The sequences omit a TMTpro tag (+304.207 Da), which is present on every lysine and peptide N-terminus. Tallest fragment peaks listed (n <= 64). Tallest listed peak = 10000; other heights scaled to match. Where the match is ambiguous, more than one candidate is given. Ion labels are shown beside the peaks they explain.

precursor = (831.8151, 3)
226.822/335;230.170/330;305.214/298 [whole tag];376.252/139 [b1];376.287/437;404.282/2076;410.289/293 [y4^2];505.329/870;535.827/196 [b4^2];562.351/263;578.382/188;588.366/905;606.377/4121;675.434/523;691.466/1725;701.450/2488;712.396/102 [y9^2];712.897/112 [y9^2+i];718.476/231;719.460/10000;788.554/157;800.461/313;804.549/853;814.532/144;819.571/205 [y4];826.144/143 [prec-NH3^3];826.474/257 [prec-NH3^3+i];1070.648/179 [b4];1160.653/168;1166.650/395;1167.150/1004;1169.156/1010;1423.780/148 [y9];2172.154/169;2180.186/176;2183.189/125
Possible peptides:
- AKFDQMTEDLVKR - 0.90
Mods: only the fixed ones
Theoretical neutral mass: 2492.4243 Da
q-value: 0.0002
Protein's organism: Bdellovibrio bacteriovorus
Observed mass: 2492.423 Da

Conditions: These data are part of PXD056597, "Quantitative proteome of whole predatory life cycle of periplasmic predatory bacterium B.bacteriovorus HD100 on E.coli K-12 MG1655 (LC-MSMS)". Source species: Bdellovibrio bacteriovorus HD100. The sample: strain: HD100 and K-12 MG1655; material: cell pellet; genotype: wild type; medium: Ca/HEPES buffer. Digestion: trypsin. Data were collected on Orbitrap Fusion Lumos.